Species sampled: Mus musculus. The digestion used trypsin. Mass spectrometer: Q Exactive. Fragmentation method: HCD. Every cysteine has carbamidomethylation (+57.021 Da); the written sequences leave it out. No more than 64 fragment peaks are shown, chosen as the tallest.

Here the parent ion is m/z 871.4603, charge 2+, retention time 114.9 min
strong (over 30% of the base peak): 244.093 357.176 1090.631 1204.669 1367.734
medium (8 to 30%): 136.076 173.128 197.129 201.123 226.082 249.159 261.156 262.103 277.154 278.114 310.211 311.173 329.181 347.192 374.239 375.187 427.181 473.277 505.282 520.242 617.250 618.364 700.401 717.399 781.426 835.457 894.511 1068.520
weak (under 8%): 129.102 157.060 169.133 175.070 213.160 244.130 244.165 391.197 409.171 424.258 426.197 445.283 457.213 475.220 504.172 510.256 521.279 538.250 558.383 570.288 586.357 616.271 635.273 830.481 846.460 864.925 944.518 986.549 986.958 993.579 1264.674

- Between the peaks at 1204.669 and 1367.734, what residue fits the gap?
  Measured gap 163.065 versus residue mass 163.063: a match to tyrosine (Y).

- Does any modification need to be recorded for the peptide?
  The answer is no.

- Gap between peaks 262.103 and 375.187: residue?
  The spacing of 113.084 matches leucine or isoleucine (L/I), whose residue mass is 113.084.

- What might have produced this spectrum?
  - SSSIYNPVIYIMLNK, probability 99%

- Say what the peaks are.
  129.102 → y1-H2O
136.076 → Imm-Y
157.060 → b2-H2O
169.133 → internal PV-CO
173.128 → internal SI-CO
175.070 → b2
197.129 → internal PV
201.123 → internal SI
213.160 → internal VI
244.093 → b3-H2O
244.130 → y2-NH3
249.159 → internal IY-CO
261.156 → y2
262.103 → b3
277.154 → internal IY
278.114 → internal YN
310.211 → internal PVI
311.173 → internal NPV
347.192 → a4
357.176 → b4-H2O
374.239 → y3
375.187 → b4
391.197 → internal IYN
424.258 → internal NPVI
473.277 → internal PVIY
505.282 → y4
510.256 → a5
520.242 → b5-H2O
521.279 → internal IYIM
538.250 → b5
586.357 → internal PVIYI
618.364 → y5
635.273 → b6-NH3
717.399 → internal PVIYIM
781.426 → y6
894.511 → y7
993.579 → y8
1090.631 → y9
1204.669 → y10
1367.734 → y11